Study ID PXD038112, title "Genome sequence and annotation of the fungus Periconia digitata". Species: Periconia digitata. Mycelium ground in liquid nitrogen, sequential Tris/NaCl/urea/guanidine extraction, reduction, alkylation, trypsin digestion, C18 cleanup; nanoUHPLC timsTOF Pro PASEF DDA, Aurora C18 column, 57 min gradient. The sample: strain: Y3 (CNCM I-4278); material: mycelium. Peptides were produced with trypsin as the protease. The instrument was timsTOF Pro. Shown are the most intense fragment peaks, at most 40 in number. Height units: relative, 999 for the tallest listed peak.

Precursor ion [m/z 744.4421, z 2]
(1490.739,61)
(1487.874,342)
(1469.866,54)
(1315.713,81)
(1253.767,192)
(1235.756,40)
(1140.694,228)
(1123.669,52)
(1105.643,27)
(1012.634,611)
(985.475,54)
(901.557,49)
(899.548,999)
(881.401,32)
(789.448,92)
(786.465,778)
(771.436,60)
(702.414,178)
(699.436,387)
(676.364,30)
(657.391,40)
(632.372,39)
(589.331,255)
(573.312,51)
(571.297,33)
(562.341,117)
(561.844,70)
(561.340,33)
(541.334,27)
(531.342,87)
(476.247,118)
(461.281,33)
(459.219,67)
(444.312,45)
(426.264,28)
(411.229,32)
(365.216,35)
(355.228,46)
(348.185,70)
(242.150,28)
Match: YALQLLSPASILAK (confidence 99%)
Theoretical neutral mass: 1486.8759 Da; Error: -4.2 ppm; Matched intensity: 86%; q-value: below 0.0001; Protein: RuvB-like helicase (PDIGIT_LOCUS1515, A0A9W4U514); Position in protein: 411-424; Organism: Periconia digitata
Fragment matches:
(1490.739,61) <?>
(1487.874,342) <precursor>
(1469.866,54) <?>
(1315.713,81) <?>
(1253.767,192) <y12>
(1235.756,40) <y12-H2O>
(1140.694,228) <y11>
(1123.669,52) <y11-NH3>
(1105.643,27) <?>
(1012.634,611) <y10>
(985.475,54) <?>
(901.557,49) <?>
(899.548,999) <y9>
(881.401,32) <?>
(789.448,92) <b7>
(786.465,778) <y8>
(771.436,60) <b7-H2O>
(702.414,178) <b6>
(699.436,387) <y7>
(676.364,30) <?>
(657.391,40) <?>
(632.372,39) <?>
(589.331,255) <b5>
(573.312,51) <?>
(571.297,33) <?>
(562.341,117) <y11-NH3 2+>
(561.844,70) <y11-H2O 2+>
(561.340,33) <?>
(541.334,27) <?>
(531.342,87) <y5>
(476.247,118) <b4>
(461.281,33) <?>
(459.219,67) <b4-NH3>
(444.312,45) <y4>
(426.264,28) <?>
(411.229,32) <?>
(365.216,35) <?>
(355.228,46) <?>
(348.185,70) <b3>
(242.150,28) <int. LQ>